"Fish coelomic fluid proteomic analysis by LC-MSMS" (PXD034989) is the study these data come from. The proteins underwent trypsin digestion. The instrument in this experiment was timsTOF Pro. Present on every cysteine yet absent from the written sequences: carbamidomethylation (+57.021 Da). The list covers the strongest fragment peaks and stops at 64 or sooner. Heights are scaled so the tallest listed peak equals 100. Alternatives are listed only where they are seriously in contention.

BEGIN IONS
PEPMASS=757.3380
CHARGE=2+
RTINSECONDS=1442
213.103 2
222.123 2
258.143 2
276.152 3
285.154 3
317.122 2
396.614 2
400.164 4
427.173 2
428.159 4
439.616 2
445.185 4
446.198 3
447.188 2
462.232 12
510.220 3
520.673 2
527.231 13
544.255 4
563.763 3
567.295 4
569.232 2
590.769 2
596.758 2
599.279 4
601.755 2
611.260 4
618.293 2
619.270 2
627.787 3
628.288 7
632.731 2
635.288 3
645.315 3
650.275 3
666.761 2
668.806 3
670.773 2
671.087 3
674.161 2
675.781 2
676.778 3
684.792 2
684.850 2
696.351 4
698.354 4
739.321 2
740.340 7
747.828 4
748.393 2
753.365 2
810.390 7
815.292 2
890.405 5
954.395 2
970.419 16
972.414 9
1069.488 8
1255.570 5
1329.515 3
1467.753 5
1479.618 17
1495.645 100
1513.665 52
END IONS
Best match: QMGQVCGGPHWEK
Confidence in the match: 99%
Mods: only the fixed ones; Formula: C64H96N20O19S2; Monoisotopic mass: 1512.6602 Da; Mass error: +0.8 ppm; Explained intensity: 40%; Bonds covered: 9 of 12; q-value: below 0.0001
Fragment annotation: [(1513.665, "precursor"), (970.419, "y8"), (527.231, "b5-NH3"), (462.232, "y3"), (1069.488, "y9"), (810.390, "y7"), (599.279, "y10 2+"), (696.351, "y5"), (611.260, "b11-NH3 2+"), (544.255, "b5"), (428.159, "b4-NH3"), (445.185, "b4"), (627.787, "y11 2+"), (276.152, "y2"), (285.154, "internal-GQV"), (590.769, "y10-NH3 2+"), (619.270, "y11-NH3 2+"), (753.365, "y6"), (258.143, "y2-H2O"), (675.781, "b12-NH3 2+"), (317.122, "b3"), (427.173, "b4-H2O"), (684.792, "y12-NH3 2+")]